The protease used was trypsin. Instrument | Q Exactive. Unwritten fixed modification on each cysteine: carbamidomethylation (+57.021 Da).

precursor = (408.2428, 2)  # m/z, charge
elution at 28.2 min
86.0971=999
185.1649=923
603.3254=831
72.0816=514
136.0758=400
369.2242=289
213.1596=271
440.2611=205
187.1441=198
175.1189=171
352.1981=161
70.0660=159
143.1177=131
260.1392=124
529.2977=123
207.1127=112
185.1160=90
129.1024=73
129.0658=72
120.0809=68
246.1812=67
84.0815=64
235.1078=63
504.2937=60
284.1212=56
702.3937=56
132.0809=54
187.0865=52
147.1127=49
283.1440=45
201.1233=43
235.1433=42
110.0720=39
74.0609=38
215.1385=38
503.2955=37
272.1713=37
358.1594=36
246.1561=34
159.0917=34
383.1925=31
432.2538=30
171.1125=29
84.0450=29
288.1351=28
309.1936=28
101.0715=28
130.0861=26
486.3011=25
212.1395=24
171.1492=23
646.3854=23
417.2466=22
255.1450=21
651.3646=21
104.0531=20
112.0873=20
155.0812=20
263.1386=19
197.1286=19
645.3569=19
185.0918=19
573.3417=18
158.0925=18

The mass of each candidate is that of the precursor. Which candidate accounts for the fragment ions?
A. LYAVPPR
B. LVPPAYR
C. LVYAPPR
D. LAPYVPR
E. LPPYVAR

Selected: C, LVYAPPR.

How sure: 99%
What each peak is:
175.1189,y1
272.1713,y2
369.2242,y3
440.2611,y4
603.3254,y5
702.3937,y6
213.1596,b2
158.0925,y1-NH3
255.1450,y2-NH3
352.1981,y3-NH3
185.1649,a2
207.1127,int(YA-CO)
235.1078,int(YA)
235.1433,int(VY-CO)
263.1386,int(VY)
70.0660,immonium P
72.0816,immonium V
86.0971,immonium L/I
112.0873,immonium R-NH3
136.0758,immonium Y